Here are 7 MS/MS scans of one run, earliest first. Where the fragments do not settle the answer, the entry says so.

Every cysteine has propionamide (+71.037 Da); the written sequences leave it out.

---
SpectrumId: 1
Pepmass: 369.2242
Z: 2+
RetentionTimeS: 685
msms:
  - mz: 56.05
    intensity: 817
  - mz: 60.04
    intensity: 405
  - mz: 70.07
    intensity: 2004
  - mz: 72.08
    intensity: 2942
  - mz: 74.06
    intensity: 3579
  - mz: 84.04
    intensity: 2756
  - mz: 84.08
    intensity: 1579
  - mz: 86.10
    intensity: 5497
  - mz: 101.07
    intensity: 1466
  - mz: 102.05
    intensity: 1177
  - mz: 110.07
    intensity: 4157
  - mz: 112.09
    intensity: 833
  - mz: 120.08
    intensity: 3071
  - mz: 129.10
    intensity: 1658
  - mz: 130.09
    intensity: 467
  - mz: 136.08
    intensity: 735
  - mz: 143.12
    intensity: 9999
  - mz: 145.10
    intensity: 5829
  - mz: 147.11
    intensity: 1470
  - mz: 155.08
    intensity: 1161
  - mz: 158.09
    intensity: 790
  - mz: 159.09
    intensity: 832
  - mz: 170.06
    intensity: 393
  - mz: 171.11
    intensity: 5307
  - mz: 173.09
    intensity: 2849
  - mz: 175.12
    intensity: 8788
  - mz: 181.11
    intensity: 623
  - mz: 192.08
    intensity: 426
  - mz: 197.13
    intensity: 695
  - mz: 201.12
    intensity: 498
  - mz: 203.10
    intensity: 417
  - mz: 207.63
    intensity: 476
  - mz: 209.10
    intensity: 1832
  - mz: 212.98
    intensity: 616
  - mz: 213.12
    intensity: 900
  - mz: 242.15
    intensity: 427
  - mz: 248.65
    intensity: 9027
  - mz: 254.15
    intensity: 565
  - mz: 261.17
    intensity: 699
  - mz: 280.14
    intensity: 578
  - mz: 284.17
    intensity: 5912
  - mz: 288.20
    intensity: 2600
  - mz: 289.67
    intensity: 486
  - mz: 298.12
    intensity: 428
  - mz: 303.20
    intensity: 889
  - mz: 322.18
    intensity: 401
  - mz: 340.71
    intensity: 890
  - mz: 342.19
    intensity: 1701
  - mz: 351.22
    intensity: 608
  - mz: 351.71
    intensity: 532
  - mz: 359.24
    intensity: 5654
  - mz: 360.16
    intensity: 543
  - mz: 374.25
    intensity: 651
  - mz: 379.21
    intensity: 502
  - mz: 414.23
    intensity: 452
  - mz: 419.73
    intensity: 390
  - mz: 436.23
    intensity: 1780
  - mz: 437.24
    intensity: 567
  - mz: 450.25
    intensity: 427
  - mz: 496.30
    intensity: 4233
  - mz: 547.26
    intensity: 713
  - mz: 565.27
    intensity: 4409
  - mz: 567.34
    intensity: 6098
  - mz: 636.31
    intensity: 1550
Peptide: GLAHAIR [probable]
Modified residues: none
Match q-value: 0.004
Precursor neutral mass: 736.434 Da
Marked peaks: 175.12 -> y1; 288.20 -> y2; 359.24 -> y3; 496.30 -> y4; 248.65 -> y4^2+; 567.34 -> y5; 284.17 -> y5^2+; 340.71 -> y6^2+; 171.11 -> b2; 242.15 -> b3; 379.21 -> b4; 450.25 -> b5; 158.09 -> y1-17; 143.12 -> a2; 351.22 -> a4; 181.11 -> AH-28 internal; 209.10 -> AH internal; 280.14 -> AHA internal; 86.10 -> imm. L/I; 110.07 -> imm. H; 112.09 -> imm. R-17

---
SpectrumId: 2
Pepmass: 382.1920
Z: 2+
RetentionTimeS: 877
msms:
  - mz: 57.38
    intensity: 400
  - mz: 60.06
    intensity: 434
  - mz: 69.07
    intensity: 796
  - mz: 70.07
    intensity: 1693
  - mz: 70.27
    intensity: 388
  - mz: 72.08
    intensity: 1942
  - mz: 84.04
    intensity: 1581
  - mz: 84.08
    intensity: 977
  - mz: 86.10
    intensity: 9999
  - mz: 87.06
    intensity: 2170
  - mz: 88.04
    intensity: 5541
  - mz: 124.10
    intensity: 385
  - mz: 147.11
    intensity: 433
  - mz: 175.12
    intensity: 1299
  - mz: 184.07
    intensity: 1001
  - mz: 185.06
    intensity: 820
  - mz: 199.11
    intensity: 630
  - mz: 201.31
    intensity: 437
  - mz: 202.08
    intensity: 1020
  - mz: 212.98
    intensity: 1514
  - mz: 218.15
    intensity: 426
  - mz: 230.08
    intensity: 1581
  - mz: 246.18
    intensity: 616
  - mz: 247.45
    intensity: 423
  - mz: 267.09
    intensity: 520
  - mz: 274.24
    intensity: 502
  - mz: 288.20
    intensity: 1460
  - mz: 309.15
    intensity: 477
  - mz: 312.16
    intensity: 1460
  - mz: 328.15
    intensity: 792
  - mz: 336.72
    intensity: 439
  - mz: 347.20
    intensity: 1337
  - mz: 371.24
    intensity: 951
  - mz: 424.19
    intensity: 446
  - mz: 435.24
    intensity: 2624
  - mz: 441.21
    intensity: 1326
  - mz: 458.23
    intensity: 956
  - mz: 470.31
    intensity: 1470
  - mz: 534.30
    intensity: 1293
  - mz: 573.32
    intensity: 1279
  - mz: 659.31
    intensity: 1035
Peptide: no confident match
Precursor neutral mass: 762.369 Da

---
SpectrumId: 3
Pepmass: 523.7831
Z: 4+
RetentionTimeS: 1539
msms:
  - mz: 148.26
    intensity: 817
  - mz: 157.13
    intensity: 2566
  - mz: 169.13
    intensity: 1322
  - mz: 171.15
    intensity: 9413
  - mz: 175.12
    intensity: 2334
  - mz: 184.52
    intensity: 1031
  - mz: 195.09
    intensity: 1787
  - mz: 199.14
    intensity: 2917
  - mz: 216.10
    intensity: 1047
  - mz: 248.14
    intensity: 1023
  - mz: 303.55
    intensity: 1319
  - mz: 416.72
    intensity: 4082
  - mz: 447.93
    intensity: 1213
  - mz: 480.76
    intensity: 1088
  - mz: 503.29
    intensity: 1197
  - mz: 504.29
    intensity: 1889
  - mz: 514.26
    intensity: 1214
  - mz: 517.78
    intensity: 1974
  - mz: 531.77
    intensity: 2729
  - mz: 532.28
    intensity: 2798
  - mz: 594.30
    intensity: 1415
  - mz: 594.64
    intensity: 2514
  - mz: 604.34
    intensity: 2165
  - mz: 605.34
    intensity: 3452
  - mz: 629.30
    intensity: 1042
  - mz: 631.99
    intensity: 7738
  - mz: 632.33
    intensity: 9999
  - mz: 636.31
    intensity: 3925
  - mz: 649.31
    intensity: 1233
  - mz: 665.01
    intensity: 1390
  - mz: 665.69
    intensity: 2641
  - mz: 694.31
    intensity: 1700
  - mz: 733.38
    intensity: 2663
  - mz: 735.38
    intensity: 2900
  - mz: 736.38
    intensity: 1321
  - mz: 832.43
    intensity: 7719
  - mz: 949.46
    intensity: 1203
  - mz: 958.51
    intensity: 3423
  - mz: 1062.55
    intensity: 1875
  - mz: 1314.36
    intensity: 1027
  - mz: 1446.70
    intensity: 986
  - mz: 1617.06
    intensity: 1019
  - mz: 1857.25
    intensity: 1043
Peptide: unidentified
Precursor neutral mass: 2091.103 Da

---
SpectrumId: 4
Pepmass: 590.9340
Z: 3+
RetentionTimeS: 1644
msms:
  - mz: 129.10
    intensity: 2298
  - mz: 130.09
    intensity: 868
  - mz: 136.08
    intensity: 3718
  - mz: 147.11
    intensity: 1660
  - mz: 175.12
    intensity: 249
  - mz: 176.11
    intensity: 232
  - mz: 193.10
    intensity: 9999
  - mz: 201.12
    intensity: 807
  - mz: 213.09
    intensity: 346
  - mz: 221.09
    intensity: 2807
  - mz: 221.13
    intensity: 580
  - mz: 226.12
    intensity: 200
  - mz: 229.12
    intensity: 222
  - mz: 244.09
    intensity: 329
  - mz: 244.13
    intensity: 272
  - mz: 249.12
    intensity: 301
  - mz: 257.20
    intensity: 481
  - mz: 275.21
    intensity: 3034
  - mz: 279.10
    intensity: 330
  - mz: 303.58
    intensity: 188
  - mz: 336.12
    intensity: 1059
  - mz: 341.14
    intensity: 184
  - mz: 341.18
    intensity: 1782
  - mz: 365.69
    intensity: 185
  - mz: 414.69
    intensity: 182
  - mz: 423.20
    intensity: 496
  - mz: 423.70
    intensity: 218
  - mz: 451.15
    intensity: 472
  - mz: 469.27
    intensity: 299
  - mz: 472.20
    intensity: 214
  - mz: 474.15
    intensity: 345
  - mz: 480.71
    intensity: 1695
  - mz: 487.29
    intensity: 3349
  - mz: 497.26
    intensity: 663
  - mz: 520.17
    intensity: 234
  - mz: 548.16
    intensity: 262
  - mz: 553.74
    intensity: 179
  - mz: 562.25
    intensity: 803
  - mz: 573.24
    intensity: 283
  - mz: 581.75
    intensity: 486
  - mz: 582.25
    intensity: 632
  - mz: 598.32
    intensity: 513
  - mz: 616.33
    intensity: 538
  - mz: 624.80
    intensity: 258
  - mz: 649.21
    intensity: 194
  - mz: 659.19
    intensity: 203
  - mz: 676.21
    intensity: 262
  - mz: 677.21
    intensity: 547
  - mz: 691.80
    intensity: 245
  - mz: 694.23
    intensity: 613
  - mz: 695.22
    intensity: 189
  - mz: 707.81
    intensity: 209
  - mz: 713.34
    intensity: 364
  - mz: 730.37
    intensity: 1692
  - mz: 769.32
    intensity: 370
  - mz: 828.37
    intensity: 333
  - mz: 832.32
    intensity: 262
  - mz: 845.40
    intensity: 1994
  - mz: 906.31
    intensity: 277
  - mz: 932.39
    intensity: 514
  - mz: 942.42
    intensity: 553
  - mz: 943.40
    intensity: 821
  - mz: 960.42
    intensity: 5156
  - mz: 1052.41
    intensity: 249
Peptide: none found
Precursor neutral mass: 1769.780 Da

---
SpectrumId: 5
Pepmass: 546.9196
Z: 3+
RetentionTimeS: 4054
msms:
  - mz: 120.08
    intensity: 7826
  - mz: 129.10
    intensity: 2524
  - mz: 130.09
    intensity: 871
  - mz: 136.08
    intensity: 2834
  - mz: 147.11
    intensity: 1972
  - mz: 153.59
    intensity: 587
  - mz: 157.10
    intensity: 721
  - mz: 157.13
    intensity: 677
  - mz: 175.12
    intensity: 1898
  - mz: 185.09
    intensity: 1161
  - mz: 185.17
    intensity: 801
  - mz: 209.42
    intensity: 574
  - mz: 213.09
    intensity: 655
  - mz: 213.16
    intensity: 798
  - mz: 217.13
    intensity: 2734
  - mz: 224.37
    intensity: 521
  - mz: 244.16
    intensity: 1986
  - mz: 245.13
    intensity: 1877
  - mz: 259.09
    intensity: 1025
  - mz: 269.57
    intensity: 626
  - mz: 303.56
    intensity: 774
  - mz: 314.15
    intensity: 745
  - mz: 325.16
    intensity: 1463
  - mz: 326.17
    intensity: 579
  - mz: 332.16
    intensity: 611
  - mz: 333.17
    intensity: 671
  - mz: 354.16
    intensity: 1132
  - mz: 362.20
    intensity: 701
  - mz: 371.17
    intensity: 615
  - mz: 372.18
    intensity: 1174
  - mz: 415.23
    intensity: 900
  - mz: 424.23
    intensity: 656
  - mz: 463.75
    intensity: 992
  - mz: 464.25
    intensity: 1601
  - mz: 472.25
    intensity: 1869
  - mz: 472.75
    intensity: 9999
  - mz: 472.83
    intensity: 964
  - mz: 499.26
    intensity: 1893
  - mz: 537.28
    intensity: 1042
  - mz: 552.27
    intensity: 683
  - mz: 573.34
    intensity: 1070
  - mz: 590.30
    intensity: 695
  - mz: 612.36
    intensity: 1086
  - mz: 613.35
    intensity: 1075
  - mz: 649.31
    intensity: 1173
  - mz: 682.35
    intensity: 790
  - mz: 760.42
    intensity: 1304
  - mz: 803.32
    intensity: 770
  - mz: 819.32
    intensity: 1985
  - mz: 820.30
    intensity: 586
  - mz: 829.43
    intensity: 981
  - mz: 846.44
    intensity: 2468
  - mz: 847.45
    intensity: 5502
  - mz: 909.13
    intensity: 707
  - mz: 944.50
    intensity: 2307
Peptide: unknown
Precursor neutral mass: 1637.737 Da

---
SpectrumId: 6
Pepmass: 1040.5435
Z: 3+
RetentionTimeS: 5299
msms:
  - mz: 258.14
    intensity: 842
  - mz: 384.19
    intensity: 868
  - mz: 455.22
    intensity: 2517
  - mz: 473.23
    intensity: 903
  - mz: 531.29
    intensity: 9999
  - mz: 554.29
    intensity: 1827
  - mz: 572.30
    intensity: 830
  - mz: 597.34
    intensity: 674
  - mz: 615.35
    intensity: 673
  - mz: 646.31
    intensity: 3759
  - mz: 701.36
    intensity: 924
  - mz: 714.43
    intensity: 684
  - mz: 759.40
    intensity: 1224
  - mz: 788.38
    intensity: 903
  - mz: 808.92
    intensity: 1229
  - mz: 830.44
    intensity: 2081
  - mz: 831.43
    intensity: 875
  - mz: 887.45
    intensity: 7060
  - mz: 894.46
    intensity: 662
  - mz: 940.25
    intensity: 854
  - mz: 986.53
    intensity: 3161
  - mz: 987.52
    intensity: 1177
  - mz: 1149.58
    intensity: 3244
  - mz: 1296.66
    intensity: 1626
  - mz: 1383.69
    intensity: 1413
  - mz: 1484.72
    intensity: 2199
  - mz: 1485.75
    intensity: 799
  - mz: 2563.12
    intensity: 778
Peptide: no reliable match
Precursor neutral mass: 3118.609 Da

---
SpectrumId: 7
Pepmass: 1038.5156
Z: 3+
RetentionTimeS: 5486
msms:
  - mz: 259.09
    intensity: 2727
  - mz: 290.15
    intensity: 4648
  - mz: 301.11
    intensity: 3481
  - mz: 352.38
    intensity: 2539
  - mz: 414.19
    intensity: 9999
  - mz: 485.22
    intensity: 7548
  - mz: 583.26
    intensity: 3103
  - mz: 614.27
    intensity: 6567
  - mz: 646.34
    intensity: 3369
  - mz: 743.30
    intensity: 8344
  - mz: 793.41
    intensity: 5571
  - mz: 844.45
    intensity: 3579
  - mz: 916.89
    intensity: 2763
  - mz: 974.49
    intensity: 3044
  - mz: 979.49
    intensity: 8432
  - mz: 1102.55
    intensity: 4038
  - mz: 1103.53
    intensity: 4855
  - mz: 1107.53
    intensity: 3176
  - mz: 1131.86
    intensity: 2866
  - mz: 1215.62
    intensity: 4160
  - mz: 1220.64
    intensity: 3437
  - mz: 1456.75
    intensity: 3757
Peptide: no reliable match
Precursor neutral mass: 3112.525 Da

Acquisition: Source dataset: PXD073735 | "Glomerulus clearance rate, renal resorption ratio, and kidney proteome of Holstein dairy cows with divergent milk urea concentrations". organism=Bos taurus. Digested with trypsin. Recorded on Q Exactive HF.